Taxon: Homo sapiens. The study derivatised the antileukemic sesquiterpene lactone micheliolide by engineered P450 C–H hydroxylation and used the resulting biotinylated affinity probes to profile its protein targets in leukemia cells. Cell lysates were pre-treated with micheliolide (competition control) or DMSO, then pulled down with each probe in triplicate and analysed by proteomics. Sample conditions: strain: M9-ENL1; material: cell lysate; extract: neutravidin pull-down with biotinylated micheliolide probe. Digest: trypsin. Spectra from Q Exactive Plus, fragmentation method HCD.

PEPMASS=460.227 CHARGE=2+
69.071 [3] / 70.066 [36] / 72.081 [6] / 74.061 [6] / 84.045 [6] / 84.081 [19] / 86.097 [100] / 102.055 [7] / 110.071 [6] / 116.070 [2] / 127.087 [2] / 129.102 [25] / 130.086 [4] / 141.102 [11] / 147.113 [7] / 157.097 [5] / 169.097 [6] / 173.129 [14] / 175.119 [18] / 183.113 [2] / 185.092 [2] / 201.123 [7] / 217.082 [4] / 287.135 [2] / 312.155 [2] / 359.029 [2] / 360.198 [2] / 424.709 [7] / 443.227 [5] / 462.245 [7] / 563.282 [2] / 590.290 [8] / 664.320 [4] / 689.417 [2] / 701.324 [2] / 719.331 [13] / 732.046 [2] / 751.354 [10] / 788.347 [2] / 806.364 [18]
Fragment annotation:
* 175.12 = y1
* 360.20 = y3
* 590.29 = y5
* 719.33 = y6
* 806.36 = y7
* 201.12 = b2
* 287.14 = y5-NH3(2+)
* 701.32 = y6-H2O
* 788.35 = y7-H2O
* 183.11 = b2-H2O
* 312.16 = b3-H2O
* 173.13 = a2
* 217.08 = internal-SE
* 74.06 = imm T
* 84.05 = imm E-H2O
* 86.10 = imm L/I
* 102.06 = imm E
Peptide: ISEETNAR
Estimated probability: 99%
Elemental formula: C36H62N12O16; Monoisotopic mass: 918.4407 Da; From protein: Structural maintenance of chromosomes protein 6 (SMC6, Q96SB8); Measured neutral mass: 918.439 Da; Order not fixed by the main ion series: E4-T5, N6-A7